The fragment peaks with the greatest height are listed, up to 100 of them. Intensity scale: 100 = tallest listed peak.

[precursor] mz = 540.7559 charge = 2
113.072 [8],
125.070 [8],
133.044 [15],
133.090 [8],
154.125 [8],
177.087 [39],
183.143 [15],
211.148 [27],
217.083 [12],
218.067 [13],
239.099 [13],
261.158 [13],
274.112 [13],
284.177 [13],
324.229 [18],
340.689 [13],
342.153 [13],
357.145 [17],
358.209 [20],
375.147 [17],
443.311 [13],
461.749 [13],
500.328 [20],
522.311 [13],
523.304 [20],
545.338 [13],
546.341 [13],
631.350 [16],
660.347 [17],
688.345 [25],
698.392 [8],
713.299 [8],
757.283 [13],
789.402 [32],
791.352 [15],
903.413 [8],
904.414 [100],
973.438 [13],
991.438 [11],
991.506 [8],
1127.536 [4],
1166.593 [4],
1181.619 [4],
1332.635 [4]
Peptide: LPLFGC(cam)TDSA - 0.95
Elemental formula: C47H73N11O16S
Theoretical neutral mass: 1079.4957 Da
Precursor mass error: +1.4 ppm
Matched intensity: 46%
Backbone bonds with an ion: 6 of 9
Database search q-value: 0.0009
Assignments:
* 133.044 = immonium C(cam)
* 177.087 = y2
* 211.148 = b2
* 217.083 = int(TD)
* 324.229 = b3
* 375.147 = y4-H2O
* 688.345 = b6
* 757.283 = y7
* 789.402 = b7
* 904.414 = b8
* 973.438 = b9-H2O
* 991.438 = b9

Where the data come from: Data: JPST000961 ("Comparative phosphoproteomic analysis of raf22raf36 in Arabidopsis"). Source organism: Arabidopsis thaliana. The study examines how the Raf-like kinases Raf36 and Raf22, which act downstream of SnRK2 kinases, shape abscisic acid (ABA) signalling in Arabidopsis. Phosphoproteomes of wild-type and raf22raf36-1 double mutant plants were compared to find proteins phosphorylated downstream of these kinases. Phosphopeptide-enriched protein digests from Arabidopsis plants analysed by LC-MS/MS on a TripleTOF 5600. Proteins were cut into peptides with trypsin. The instrument in this experiment was TripleTOF 5600.